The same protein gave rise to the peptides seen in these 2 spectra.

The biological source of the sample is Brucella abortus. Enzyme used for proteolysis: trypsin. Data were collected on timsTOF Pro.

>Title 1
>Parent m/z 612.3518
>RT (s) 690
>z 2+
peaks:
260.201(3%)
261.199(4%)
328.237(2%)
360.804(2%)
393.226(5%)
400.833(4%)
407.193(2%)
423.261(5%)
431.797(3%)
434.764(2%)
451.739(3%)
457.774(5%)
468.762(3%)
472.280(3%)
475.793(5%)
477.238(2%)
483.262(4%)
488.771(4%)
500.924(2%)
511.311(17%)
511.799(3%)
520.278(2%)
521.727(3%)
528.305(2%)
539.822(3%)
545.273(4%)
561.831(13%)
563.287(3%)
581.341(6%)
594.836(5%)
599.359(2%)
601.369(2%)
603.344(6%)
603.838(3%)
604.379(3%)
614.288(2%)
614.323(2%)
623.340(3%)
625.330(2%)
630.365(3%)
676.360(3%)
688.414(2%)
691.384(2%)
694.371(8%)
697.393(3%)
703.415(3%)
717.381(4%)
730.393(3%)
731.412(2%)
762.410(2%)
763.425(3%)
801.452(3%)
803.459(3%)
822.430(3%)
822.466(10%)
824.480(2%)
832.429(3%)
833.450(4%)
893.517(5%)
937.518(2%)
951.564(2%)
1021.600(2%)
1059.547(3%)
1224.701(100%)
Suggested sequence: TTAKKAEAYLK
P(correct): 0.99
Ion assignments: 260.201 (y2), 423.261 (y3), 623.340 (y5), 694.371 (y6), 822.466 (y7), 475.793 (y8 2+), 1021.600 (y9), 511.311 (y9 2+), 561.831 (y10 2+), 601.369 (b6), 801.452 (b8), 676.360 (y6-H2O), 603.344 (parent-H2O 2+), 603.838 (parent-NH3 2+), 328.237 (internal AKK), 477.238 (internal EAYL)

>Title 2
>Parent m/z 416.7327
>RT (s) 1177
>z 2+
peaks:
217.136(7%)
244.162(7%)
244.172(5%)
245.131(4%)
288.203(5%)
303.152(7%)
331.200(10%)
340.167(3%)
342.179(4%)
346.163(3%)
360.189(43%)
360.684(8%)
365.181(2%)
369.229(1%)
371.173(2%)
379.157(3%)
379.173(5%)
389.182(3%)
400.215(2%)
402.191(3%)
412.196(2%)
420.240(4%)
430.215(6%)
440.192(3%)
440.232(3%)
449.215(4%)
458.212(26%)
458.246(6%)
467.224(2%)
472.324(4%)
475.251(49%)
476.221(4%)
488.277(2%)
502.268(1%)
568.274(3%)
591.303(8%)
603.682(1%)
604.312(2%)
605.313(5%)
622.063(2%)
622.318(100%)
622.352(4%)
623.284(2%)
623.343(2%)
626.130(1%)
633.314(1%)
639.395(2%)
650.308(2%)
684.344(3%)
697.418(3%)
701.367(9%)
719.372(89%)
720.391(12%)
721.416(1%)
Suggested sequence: IPFGSSPK
P(correct): 0.99
Ion assignments: 244.162 (y2), 331.200 (y3), 475.251 (y5), 622.318 (y6), 719.372 (y7), 360.189 (y7 2+), 502.268 (b5), 400.215 (y4-H2O), 604.312 (y6-H2O), 303.152 (y6-NH3 2+), 701.367 (y7-H2O), 245.131 (internal PF), 389.182 (internal PFGS)

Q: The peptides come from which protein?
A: Glutamine synthetase (glnA, Q57DC5).

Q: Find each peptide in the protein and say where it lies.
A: TTAKKAEAYLK (108-118), IPFGSSPK (346-353).

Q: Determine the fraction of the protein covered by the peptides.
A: Coverage = 19/469 residues = 4%.